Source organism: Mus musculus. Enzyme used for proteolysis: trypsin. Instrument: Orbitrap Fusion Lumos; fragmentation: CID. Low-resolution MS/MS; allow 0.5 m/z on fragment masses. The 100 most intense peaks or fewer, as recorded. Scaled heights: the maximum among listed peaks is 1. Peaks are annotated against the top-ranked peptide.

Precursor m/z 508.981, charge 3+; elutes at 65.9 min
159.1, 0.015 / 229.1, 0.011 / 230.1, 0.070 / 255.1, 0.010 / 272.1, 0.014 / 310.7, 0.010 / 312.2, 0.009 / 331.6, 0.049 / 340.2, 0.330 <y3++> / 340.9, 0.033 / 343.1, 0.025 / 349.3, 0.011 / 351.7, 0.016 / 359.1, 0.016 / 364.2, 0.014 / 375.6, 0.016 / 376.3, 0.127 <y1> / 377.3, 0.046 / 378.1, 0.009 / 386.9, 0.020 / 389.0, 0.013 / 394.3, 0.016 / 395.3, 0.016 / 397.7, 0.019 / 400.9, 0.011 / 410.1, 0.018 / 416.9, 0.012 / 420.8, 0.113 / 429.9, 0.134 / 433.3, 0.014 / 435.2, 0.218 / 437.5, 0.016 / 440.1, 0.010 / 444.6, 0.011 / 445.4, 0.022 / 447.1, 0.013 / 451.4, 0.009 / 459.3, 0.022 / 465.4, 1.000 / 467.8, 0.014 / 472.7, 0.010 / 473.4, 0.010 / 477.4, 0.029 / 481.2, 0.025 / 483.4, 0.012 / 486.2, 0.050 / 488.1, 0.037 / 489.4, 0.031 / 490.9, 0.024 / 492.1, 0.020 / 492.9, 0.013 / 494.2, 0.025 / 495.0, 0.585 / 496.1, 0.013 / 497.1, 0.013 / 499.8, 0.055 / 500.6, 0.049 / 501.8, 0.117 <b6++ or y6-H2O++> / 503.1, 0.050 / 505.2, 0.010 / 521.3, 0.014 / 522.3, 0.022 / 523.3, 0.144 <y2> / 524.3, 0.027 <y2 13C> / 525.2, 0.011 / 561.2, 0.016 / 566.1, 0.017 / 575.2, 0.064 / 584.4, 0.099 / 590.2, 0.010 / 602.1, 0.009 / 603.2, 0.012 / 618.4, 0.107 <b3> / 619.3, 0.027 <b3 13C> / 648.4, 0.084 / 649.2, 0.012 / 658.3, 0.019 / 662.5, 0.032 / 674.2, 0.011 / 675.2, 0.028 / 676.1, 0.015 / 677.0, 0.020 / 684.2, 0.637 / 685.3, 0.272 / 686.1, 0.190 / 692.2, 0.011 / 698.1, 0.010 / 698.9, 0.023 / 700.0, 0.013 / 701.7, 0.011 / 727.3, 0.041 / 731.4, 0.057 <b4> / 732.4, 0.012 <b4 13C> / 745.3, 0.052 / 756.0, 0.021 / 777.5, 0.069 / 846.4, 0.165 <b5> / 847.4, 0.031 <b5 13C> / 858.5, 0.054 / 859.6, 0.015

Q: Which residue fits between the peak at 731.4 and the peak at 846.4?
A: Observed difference: 115.0. Matching residue: aspartate (D). Residue mass: 115.0.

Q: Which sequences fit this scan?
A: (tmt)-FQLLDRFK(tmt)
Probability: 0.99

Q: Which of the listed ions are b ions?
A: b3, b4 and b5.